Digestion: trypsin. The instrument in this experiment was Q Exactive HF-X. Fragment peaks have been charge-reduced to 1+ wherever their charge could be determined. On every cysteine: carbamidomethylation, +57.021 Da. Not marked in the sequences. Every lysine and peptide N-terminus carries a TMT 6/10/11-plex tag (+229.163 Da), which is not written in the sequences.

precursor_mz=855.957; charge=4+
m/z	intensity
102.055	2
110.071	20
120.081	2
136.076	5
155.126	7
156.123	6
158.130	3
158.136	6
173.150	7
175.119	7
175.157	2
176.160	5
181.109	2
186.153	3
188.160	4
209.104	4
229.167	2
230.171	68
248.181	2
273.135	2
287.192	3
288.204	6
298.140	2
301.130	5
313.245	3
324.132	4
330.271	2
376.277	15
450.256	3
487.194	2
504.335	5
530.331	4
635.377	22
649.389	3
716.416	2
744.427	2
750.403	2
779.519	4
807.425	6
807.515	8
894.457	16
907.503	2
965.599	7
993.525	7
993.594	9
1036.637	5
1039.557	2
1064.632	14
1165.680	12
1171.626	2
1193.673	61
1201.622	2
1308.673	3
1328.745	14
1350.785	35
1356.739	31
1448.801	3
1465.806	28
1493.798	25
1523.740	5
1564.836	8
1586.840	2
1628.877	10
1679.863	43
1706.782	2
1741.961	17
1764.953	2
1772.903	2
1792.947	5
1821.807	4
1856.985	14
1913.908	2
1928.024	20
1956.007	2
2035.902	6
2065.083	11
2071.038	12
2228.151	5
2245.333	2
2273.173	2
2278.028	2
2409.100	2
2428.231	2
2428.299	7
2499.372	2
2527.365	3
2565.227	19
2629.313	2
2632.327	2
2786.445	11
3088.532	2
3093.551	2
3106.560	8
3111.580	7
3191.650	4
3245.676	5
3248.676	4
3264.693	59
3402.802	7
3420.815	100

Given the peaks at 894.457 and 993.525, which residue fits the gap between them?
The interval measures 99.068 and matches valine (V), residue mass 99.068.

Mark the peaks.
y1 (376.277) | y2 (504.335) | y3 (635.377) | y4 (750.403) | y5 (807.425) | y6 (894.457) | y7 (993.525) | y8 (1350.785) | y9 (1465.806) | y10 (1628.877) | y11 (1741.961) | y12 (1856.985) | y13 (1928.024) | y14 (2065.083) | y15 (2228.151) | y17 (2428.231) | b1 (287.192) | b2 (450.256) | b3 (807.515) | b4 (993.594) | b5 (1064.632) | b6 (1193.673) | b7 (1356.739) | b8 (1493.798) | b9 (1564.836) | b10 (1679.863) | b11 (1792.947) | b12 (1956.007) | b13 (2071.038) | b14 (2428.299) | b15 (2527.365) | b18 (2786.445) | a3 (779.519) | a4 (965.599) | a5 (1036.637) | a6 (1165.680) | a7 (1328.745) | a11 (1764.953) | a15 (2499.372) | precursor (3420.815) | internal-HA-CO (181.109) | internal-HA (209.104) | internal-YH-CO (273.135) | internal-YH (301.130) | internal-HAD (324.132) | internal-YHAD (487.194) | internal-KWAE (744.427) | immonium E (102.055) | immonium H (110.071) | immonium Y (136.076) | cleaved tag (230.171)

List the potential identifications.
GYKWAEYHADIYDKVSGDMQK
Assignment confidence: high, 99%

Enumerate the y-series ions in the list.
y1, y2, y3, y4, y5, y6, y7, y8, y9, y10, y11, y12, y13, y14, y15 and y17.

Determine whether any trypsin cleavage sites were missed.
Yes; the enzyme missed 2, after K3 and K14.

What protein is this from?
14 kDa phosphohistidine phosphatase (PHPT1, Q9NRX4), residues 46 to 66.